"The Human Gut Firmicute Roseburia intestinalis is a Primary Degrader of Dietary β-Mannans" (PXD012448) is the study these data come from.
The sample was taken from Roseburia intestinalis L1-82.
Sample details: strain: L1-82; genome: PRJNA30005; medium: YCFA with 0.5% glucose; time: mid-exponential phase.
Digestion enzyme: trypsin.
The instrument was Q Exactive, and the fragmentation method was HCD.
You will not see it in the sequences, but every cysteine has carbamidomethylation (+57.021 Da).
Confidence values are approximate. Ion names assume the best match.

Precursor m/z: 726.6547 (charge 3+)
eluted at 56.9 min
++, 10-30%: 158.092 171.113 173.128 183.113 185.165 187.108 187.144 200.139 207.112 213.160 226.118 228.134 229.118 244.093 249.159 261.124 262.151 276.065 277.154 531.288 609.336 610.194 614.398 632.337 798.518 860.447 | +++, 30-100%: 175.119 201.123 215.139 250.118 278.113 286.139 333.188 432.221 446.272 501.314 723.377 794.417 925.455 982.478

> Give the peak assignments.
175.12 (y1), 262.15 (y2), 333.19 (y3), 446.27 (y4), 609.34 (y5), 723.38 (y6), 794.42 (y7), 925.46 (y8), 982.48 (y9), 276.07 (b2), 610.19 (b5), 158.09 (y1-NH3), 171.11 (internal LG), 200.14 (internal NL-CO), 201.12 (internal LD-CO), 228.13 (internal NL), 229.12 (internal LD), 249.16 (internal YL-CO), 250.12 (internal NY-CO), 277.15 (internal YL), 278.11 (internal NY)

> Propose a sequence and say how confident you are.
1. DCGNYLDMNLGMANYLASR 99%

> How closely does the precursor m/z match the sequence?
Expected m/z 726.6519; deviation +3.8 ppm.

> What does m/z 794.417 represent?
It is y7 at m/z 794.417: the last 7 residues (ANYLASR), charge 1+.

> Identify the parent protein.
S-ribosylhomocysteine lyase (luxS, C7GD57), residues 123 to 141.